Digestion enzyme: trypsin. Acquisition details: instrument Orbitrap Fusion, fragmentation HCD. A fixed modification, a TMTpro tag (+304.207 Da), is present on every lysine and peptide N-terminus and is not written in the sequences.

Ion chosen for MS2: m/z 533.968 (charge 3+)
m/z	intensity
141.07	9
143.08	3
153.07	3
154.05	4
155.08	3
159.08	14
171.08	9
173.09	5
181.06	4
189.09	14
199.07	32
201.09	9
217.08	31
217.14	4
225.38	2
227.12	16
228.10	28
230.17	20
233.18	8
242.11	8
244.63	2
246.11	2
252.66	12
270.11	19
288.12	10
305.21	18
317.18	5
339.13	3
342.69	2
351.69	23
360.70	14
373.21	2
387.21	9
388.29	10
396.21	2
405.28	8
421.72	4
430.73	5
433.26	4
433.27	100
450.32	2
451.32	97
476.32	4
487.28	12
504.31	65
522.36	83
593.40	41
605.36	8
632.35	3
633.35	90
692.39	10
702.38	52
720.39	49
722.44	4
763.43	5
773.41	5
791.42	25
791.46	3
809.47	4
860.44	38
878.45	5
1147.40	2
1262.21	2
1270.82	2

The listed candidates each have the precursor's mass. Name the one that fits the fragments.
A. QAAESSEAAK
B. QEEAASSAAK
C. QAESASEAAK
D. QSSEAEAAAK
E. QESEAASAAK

QAESASEAAK (C). b and y ions matched: 9 for A, 4 for B, 11 for C, 4 for D and 4 for E.

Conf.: 0.99
Fragment annotation: 141.07 [int(SA-H2O)] | 143.08 [int(AA)] | 159.08 [int(SA)] | 173.09 [int(AE-CO)] | 189.09 [int(ES-CO)] | 199.07 [int(ES-H2O)] | 201.09 [int(AE)] | 217.08 [int(ES)] | 228.10 [int(SAS-H2O)] | 246.11 [int(SAS)] | 270.11 [int(AES-H2O)] | 288.12 [int(AES)] | 305.21 [intact tag] | 405.28 [a1+] | 433.27 [b1+] | 451.32 [y1+] | 476.32 [a2+] | 487.28 [b2-NH3+] | 504.31 [b2+] | 522.36 [y2+] | 593.40 [y3+] | 605.36 [a3+] | 633.35 [b3+] | 692.39 [a4+] | 702.38 [b4-H2O+] | 720.39 [b4+] | 722.44 [y4+] | 763.43 [a5+] | 773.41 [b5-H2O+] | 791.42 [b5+] | 791.46 [y5-H2O+] | 809.47 [y5+] | 860.44 [b6-H2O+] | 878.45 [b6+]